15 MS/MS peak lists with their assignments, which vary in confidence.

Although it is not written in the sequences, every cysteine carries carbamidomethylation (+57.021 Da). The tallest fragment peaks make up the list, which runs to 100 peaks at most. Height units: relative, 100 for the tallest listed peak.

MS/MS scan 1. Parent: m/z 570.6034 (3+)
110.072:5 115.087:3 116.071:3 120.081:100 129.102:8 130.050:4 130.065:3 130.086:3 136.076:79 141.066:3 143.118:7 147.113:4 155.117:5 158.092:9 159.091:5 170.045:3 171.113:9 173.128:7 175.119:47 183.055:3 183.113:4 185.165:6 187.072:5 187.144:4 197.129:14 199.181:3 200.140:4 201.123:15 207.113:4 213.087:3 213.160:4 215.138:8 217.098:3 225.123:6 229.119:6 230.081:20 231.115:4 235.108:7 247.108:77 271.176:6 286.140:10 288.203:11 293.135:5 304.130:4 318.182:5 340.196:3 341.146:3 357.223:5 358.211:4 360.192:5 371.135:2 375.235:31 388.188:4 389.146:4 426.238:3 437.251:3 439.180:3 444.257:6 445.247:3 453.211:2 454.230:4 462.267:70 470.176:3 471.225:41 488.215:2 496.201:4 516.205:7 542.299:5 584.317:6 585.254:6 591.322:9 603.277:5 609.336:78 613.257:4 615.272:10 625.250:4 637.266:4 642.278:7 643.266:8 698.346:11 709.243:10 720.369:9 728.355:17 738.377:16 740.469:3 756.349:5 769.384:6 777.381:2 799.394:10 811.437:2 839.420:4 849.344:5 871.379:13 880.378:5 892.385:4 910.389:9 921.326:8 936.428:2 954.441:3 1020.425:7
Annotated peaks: -
Proposed peptide: no reliable match

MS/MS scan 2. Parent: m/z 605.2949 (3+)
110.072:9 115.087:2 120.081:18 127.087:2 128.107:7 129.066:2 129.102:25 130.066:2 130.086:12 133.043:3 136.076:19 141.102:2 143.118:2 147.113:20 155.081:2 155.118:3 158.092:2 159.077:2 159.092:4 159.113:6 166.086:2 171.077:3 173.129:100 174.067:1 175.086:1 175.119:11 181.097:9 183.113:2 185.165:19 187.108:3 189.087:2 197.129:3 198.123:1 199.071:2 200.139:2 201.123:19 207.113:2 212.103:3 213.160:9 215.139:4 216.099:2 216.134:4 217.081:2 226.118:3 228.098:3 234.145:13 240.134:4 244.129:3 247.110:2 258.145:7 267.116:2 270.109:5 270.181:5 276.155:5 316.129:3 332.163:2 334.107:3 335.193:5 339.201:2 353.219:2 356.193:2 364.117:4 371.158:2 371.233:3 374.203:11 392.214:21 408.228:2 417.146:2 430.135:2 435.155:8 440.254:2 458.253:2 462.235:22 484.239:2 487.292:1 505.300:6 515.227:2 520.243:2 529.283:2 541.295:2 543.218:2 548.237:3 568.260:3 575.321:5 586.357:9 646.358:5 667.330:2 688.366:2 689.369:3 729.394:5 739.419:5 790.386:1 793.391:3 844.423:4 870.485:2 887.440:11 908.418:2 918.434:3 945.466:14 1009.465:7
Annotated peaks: -
Proposed peptide: no peptide assigned

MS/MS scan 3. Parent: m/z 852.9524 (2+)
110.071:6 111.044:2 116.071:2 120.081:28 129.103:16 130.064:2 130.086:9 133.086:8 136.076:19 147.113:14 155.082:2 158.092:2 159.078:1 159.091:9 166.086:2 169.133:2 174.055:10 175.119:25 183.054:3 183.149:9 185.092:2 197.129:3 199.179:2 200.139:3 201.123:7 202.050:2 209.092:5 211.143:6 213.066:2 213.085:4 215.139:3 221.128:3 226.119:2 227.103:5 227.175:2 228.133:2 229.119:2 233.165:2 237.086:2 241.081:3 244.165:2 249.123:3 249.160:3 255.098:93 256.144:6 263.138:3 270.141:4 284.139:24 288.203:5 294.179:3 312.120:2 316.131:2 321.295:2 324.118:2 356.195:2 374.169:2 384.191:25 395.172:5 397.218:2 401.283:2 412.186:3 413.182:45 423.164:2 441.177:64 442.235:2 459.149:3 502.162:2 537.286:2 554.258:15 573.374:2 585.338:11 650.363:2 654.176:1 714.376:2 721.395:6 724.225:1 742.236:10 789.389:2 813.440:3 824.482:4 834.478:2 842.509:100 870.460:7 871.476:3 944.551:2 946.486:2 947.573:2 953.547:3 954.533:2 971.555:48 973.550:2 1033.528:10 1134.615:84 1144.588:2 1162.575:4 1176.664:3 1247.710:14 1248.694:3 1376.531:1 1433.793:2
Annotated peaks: -
Proposed peptide: unassigned

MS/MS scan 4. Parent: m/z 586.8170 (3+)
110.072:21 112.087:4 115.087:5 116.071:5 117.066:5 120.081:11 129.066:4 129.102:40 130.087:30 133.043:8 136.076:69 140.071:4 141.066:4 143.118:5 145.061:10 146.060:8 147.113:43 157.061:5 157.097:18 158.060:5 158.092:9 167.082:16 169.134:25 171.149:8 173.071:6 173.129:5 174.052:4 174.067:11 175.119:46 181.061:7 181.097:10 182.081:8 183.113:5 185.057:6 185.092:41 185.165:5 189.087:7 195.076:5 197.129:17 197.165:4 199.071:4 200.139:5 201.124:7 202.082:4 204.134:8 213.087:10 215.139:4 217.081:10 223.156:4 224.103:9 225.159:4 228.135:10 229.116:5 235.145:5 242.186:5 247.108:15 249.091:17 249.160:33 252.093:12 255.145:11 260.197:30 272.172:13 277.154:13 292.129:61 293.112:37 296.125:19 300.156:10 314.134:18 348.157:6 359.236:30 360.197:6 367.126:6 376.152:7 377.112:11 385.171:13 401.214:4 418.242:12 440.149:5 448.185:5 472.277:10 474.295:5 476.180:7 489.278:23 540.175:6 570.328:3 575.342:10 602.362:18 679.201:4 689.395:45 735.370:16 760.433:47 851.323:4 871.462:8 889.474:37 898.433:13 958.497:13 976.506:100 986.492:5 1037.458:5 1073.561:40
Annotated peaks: -
Proposed peptide: unidentified

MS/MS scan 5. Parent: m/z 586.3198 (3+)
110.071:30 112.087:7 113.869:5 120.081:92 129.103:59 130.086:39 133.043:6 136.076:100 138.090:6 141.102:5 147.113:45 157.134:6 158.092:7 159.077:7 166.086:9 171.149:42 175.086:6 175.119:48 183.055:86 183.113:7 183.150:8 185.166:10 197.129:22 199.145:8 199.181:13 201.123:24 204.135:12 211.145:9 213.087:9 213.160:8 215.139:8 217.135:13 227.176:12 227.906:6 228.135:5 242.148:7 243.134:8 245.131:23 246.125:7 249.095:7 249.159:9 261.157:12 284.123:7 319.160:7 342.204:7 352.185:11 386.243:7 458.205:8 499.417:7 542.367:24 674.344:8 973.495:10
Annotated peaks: -
Proposed peptide: not identified

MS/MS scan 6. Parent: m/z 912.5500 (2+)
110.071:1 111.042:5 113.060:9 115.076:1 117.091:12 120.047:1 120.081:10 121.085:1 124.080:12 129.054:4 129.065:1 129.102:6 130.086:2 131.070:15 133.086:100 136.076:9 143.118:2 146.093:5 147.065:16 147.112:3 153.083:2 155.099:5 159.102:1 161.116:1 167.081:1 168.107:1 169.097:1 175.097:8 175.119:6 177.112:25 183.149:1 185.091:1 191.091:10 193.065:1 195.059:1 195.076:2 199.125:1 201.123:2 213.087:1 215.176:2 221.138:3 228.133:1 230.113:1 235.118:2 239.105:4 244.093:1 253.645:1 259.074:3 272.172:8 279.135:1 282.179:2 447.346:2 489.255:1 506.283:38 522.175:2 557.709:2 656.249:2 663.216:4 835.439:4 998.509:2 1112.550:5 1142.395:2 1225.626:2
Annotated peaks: -
Proposed peptide: unidentified

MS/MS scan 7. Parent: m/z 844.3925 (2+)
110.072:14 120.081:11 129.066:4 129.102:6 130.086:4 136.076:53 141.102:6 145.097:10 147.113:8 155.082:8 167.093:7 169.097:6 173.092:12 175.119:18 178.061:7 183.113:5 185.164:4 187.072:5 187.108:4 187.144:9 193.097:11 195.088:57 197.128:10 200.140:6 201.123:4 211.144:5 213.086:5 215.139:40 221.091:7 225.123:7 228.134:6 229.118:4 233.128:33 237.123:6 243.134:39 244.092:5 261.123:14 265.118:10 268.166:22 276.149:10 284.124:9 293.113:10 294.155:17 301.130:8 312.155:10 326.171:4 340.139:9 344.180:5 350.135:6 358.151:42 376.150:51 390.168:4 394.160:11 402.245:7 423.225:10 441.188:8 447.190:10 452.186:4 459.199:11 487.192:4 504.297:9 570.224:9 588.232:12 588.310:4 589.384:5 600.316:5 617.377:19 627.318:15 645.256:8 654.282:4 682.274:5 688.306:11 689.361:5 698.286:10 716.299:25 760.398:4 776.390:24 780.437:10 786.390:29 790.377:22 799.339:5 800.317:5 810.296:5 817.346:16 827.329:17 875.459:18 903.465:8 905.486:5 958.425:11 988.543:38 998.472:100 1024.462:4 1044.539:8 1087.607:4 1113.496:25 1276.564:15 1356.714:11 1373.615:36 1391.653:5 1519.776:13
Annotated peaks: -
Proposed peptide: no peptide assigned

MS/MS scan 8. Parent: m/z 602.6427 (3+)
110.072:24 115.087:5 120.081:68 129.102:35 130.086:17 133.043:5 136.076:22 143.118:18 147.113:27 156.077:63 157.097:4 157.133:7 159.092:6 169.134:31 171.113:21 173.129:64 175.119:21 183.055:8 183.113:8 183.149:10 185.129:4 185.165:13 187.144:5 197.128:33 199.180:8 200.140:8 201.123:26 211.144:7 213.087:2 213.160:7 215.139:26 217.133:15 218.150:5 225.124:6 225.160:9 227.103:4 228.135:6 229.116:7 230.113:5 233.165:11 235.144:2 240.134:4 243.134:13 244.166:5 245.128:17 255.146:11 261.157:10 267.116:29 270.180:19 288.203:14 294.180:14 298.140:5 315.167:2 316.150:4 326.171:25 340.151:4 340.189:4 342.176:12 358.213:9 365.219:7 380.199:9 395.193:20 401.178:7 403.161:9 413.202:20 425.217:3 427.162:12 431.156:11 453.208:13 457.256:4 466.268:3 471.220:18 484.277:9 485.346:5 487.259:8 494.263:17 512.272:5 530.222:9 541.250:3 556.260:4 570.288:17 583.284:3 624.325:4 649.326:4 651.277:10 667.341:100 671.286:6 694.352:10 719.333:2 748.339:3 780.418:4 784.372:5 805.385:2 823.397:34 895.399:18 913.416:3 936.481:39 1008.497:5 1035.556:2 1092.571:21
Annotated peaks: -
Proposed peptide: no reliable match

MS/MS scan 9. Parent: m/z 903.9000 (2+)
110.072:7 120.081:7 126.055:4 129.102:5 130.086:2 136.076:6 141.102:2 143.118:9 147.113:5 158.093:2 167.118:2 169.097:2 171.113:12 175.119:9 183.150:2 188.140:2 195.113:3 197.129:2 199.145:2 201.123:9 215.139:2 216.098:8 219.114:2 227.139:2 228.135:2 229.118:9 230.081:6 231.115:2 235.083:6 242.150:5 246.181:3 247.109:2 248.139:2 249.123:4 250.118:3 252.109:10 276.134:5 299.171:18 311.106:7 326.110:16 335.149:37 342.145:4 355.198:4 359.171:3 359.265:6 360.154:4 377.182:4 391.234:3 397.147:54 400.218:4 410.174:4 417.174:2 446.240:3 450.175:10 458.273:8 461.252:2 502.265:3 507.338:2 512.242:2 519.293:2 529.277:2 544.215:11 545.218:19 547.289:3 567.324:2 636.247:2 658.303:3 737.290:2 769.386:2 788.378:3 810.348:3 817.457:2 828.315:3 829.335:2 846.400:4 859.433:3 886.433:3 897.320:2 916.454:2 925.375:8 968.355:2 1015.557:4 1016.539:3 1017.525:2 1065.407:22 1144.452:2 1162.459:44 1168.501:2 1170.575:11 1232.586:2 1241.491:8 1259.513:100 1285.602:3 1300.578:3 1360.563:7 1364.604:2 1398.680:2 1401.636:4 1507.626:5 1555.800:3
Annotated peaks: -
Proposed peptide: no peptide assigned

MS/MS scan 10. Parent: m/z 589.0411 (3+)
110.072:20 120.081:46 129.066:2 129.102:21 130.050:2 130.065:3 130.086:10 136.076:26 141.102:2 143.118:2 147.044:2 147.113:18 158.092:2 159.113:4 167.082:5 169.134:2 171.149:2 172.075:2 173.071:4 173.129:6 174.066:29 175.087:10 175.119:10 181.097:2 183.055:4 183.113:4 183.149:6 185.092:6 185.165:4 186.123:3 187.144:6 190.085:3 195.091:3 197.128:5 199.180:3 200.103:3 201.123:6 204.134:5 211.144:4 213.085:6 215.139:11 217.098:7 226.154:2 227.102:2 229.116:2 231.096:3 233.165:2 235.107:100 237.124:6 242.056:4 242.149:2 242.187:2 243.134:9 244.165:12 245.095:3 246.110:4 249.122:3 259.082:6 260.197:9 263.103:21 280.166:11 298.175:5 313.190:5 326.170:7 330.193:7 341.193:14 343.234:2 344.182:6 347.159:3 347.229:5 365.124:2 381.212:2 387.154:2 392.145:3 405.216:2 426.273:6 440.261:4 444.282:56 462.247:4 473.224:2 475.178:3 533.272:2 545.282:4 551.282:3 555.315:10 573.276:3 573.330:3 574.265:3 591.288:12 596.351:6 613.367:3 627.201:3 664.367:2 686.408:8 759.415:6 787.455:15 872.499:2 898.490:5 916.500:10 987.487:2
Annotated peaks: -
Proposed peptide: unknown

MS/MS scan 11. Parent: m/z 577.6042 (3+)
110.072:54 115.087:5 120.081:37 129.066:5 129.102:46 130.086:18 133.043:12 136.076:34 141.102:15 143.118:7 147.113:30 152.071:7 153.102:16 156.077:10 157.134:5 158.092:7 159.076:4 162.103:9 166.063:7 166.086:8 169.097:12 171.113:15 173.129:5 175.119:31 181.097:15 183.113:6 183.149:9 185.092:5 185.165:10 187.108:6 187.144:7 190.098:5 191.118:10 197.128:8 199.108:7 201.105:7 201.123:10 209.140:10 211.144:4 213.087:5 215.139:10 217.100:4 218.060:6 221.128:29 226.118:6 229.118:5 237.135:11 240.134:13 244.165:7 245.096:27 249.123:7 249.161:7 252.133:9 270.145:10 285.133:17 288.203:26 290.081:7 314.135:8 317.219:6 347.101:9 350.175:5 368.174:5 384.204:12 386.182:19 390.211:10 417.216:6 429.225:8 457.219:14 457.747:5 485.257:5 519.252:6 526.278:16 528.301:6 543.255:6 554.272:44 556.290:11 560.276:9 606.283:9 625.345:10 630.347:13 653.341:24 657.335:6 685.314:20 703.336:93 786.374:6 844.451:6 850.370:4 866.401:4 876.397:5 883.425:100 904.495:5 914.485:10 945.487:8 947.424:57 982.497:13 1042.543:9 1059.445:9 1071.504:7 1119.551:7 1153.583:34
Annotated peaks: 175.119 -> y_1 +R | 390.211 -> y_3 +SQ | 519.252 -> y_4 +E | 606.283 -> y_5 +S | 703.336 -> y_6 +P | 850.370 -> y_7 +M[+15.9949] | 947.424 -> y_8 +P | 685.314 -> b_6 | 158.092 -> y_1-NH3 | 786.374 -> y_7-CH4SO | 883.425 -> y_8-CH4SO | 982.497 -> y_9-CH4SO | 1119.551 -> y_10-CH4SO | 201.105 -> a_2 | 252.133 -> internal-PAT-H2O | 270.145 -> internal-PAT | 314.135 -> internal-PSE | 368.174 -> internal-TFH-H2O | 384.204 -> internal-FHV | 386.182 -> internal-TFH | 417.216 -> internal-PATF | 457.219 -> internal-ATFH | 554.272 -> internal-PATFH | 653.341 -> internal-PATFHV | 110.072 -> Imm-H | 120.081 -> Imm-F
Proposed peptide: MPATFHVPM[+15.9949]PSESQR
How sure: 0.90
Alternatives: MPATFHVPM[+15.9949]PSDTQR [0.05]
The evidence is split between these peptides.

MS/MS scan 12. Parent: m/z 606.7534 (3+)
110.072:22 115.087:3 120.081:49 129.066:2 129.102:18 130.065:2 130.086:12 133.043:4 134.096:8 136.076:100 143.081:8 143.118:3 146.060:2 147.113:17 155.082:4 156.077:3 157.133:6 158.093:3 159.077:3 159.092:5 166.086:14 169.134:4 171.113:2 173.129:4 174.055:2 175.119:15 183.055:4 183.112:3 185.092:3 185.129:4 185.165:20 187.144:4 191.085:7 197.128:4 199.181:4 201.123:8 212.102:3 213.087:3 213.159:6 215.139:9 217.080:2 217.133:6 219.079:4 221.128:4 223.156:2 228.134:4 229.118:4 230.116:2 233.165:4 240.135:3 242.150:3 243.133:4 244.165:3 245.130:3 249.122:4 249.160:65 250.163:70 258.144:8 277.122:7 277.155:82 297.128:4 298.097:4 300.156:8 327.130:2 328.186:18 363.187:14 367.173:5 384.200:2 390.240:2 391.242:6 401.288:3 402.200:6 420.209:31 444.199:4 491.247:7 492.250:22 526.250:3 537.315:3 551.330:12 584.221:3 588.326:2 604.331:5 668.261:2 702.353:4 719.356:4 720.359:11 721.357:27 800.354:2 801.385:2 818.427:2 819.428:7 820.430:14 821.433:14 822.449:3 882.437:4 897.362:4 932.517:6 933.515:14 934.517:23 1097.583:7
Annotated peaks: -
Proposed peptide: unidentified

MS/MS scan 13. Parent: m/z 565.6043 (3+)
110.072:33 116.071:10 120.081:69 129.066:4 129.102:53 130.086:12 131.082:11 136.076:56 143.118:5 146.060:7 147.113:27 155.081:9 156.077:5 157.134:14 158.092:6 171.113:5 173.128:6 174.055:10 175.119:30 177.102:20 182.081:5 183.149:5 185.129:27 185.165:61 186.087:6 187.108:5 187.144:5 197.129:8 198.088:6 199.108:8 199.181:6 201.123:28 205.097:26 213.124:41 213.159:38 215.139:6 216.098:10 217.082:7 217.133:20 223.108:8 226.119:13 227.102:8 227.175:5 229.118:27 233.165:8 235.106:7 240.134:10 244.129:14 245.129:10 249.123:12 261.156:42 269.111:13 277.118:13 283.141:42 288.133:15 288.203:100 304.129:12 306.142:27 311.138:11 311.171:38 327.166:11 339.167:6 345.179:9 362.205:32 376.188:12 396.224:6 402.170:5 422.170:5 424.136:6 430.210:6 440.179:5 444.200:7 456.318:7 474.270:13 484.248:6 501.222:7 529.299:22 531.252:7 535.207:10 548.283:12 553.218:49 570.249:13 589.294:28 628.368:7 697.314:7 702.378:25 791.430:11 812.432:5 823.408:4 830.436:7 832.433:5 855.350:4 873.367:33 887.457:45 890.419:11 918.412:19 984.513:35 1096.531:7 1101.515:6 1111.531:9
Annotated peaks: -
Proposed peptide: none found

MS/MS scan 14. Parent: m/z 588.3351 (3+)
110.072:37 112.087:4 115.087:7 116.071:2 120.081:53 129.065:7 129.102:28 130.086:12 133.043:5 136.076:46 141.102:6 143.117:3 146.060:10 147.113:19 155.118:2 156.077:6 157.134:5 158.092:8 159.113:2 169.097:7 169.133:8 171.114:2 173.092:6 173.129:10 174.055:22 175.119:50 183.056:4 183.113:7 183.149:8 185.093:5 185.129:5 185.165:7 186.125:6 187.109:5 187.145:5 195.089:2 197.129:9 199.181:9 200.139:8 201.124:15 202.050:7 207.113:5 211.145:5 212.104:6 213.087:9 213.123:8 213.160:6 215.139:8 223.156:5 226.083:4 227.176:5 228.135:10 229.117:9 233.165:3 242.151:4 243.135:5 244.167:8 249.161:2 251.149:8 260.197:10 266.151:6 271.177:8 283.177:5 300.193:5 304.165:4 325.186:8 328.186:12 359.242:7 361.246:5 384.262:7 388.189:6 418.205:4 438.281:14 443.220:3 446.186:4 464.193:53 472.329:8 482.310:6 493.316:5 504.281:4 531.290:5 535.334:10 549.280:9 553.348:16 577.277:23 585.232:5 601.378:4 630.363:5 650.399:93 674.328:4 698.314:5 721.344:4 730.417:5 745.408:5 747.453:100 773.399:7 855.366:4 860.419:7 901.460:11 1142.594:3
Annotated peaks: -
Proposed peptide: none found

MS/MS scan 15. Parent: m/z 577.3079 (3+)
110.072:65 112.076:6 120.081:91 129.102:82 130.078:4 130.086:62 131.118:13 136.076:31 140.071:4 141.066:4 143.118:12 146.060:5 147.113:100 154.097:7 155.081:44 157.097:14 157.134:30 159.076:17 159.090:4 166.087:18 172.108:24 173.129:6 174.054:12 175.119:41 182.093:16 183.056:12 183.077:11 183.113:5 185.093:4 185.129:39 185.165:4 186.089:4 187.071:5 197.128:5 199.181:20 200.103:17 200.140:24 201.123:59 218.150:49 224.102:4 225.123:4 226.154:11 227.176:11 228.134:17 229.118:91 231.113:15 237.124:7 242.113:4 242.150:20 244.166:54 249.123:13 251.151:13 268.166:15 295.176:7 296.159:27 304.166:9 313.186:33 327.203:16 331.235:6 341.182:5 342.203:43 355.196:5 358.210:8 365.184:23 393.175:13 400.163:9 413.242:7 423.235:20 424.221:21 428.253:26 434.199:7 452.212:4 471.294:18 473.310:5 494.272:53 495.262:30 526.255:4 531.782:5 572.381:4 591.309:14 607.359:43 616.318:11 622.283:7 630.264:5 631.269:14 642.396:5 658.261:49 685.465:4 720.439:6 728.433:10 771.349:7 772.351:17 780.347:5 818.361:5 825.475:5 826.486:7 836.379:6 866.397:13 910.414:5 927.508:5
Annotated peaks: -
Proposed peptide: no reliable match

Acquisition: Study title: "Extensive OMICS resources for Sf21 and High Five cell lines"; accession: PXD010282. Species in the dataset: Spodoptera frugiperda and Trichoplusia ni. Protease for the digest: trypsin. Peaks come from MaxQuant's processed lists, in which most multiply charged fragments are given as 1+.